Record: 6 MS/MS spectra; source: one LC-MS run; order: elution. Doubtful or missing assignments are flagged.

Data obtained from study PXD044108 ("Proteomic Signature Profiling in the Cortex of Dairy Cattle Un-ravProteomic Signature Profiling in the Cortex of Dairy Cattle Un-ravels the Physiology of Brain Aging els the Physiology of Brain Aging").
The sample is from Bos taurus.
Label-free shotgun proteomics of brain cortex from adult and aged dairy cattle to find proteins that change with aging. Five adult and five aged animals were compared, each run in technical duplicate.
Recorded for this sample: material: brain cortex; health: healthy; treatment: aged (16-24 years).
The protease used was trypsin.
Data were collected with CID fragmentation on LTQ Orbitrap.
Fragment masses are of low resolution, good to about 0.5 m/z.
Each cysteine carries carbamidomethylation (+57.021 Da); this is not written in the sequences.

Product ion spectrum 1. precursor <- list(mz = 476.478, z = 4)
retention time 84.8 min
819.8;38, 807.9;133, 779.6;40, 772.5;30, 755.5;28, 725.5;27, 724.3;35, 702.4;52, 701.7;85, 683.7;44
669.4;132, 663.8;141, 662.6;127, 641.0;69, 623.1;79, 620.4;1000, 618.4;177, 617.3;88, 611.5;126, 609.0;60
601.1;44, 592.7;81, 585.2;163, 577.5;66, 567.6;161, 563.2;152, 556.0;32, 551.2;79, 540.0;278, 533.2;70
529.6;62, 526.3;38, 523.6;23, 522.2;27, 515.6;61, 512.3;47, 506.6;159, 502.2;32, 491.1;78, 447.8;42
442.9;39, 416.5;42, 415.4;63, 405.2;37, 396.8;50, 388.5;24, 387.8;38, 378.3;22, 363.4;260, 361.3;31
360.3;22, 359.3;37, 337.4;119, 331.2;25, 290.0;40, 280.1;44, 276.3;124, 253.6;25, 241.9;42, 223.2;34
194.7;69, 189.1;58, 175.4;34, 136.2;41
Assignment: SSCGRNFWVSGLSSTTR via the M+1 peak
Match confidence: low, 60%
Alternative assignments: SSCGRN[Deamidated]FWVSGLSSTTR (very low, 30%)
Protein: Scaffold attachment factor B (SAFB, A0AAF6DM79)
Peak assignments (first sequence): 276.3 y2 or y5++, 551.2 y5

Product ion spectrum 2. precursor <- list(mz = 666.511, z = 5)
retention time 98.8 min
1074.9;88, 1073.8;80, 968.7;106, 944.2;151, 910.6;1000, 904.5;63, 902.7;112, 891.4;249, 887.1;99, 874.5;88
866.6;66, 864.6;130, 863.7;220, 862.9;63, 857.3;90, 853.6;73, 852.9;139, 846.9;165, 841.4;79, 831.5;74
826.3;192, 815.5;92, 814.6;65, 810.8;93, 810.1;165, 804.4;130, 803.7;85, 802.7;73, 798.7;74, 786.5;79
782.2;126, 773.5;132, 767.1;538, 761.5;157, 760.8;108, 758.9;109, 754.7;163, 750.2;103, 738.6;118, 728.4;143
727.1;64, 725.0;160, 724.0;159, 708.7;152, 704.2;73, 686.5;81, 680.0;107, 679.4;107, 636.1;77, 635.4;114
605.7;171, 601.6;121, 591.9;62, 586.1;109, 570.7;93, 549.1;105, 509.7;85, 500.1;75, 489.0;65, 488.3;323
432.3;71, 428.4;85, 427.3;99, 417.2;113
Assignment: APESDTGDEEQDQERDAVFLKDN[Deamidated]HLAIER
Match confidence: high, 95%
Intensity explained: 13%
Protein: Erythrocyte membrane protein band 4.1 like 1 (EPB41L1, A0A3Q1MGI4)
Peak assignments: 488.3 y4, 549.1 y9++, 601.6 y5, 605.7 y10++, 738.6 y6, 773.5 b8, 853.6 y7, 968.7 y8

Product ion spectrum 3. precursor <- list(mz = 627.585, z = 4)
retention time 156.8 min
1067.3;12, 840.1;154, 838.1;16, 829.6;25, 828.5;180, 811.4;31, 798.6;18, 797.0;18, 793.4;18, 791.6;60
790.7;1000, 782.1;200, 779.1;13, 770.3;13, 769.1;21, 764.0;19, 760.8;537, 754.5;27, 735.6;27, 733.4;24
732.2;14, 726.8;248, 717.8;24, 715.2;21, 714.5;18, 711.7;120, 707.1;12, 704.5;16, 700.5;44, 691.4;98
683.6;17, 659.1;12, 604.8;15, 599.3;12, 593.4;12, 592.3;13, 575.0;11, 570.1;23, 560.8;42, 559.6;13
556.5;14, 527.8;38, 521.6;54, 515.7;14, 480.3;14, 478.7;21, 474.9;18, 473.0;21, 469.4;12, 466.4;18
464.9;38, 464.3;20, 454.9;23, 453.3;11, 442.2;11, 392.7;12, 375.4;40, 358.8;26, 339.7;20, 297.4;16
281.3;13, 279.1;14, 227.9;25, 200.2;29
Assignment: NLFPENLVQACFQQIQTVTKK via the M+1 peak
Match confidence: low, 40%
Alternative assignments: NLFPENLVQACFQ[Deamidated]QIQTVTKK (very low, 30%); NLFPENLVQACFQQ[Deamidated]IQTVTKK (very low, 10%)
Peak assignments (first sequence): 200.2 a2, 375.4 b3, 711.7 y18+++, 726.8 y12++, 760.8 y19+++, 790.7 y13++, 811.4 b7-NH3, 828.5 b7, 829.6 b7 iso1, 840.1 y14++

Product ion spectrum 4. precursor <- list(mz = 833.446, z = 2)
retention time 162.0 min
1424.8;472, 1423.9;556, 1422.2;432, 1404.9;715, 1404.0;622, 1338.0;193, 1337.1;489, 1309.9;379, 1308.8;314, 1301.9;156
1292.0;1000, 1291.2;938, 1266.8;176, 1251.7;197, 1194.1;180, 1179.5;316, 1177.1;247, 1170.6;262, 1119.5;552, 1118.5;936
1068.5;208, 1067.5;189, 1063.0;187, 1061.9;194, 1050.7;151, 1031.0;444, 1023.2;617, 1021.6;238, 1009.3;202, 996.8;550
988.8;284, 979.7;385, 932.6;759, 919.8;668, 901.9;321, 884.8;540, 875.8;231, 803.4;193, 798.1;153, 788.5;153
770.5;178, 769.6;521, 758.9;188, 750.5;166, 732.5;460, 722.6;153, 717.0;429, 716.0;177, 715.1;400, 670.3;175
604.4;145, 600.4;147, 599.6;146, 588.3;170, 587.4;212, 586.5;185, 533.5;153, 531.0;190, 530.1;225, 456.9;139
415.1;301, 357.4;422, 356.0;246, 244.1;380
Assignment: Q[Deamidated]LSAFGEYVAEILPK
Match confidence: low, 50%
Peak assignments: 357.4 y3, 587.4 b6-H2O, 599.6 y5, 769.6 y7, 770.5 y7 iso1, 932.6 y8, 996.8 b9, 1050.7 b10-NH3, 1061.9 y9, 1067.5 b10, 1118.5 y10, 1119.5 y10 iso1, 1309.9 b12, 1337.1 y12, 1338.0 y12 iso1, 1404.9 b13-H2O, 1423.9 y13, 1424.8 y13 iso1

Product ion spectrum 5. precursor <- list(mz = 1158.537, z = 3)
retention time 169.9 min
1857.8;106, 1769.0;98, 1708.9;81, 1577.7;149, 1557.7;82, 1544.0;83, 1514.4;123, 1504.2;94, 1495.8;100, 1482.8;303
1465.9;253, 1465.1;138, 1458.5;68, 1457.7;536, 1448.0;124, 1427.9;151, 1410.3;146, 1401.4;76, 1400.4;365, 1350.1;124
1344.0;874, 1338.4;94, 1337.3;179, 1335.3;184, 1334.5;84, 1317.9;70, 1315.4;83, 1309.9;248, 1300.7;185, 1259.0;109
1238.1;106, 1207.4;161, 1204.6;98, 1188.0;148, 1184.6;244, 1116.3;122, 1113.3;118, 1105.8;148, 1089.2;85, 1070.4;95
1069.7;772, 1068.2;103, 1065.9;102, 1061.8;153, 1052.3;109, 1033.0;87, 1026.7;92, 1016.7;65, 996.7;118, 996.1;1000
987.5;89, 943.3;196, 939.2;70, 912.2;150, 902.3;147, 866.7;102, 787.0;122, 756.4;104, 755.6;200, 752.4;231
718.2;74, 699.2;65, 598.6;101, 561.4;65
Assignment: DEDAENLGNFVMFPANGNIDLMYFPYYGKK via the M+1 peak
Match confidence: low, 60%
Alternative assignments: DEDAENLGNFVMFPAN[Deamidated]GNIDLMYFPYYGKK (very low, 20%)
Peak assignments (first sequence): 755.6 y6, 756.4 y6 iso1, 912.2 y15++, 996.1 y17++, 1065.9 y8, 1069.7 y18++, 1105.8 b10, 1184.6 y20++, 1204.6 b11, 1309.9 y10, 1315.4 y22++, 1317.9 b12-H2O, 1344.0 y23++, 1400.4 y24++, 1482.8 b13, 1557.7 y27++, 1708.9 y14

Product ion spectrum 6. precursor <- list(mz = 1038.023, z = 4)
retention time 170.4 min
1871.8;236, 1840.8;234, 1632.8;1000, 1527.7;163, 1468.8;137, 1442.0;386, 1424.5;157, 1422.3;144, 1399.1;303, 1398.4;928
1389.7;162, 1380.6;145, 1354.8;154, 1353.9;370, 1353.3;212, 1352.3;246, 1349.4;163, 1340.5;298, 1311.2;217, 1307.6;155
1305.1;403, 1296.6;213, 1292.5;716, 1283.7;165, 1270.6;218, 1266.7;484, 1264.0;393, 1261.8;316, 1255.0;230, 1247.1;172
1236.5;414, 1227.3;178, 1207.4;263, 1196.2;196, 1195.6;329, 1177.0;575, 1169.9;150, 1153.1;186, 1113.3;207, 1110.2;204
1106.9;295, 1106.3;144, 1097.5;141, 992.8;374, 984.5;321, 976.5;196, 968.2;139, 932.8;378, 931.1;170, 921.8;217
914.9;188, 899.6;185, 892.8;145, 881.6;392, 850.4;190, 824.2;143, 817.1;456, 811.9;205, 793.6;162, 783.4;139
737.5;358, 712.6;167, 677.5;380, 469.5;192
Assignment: ALNEFHLGTVLTTDNPDLFIN[Deamidated]SIGLVSPVEEDNNPQPK
Match confidence: very low, 30%
Alternative assignments: ALNEFHLGTVLTTDN[Deamidated]PDLFINSIGLVSPVEEDNNPQPK (very low, 30%); ALN[Deamidated]EFHLGTVLTTDNPDLFINSIGLVSPVEEDNNPQPK (very low, 10%); ALNEFHLGTVLTTDNPDLFINSIGLVSPVEEDNNPQPK via the M+1 peak (very low, 5%)
Peak assignments (first sequence): 469.5 y4, 677.5 y12++, 712.6 b6, 811.9 y15++, 976.5 b18++, 1106.9 b20++, 1169.9 y10, 1195.6 b11, 1264.0 b23++, 1266.7 y11, 1292.5 b24++, 1296.6 b12, 1340.5 b25-H2O++, 1349.4 b25++, 1353.9 y12, 1354.8 y12 iso1, 1389.7 b26-H2O++, 1399.1 b26++, 1468.8 y27-H2O++, 1840.8 b34++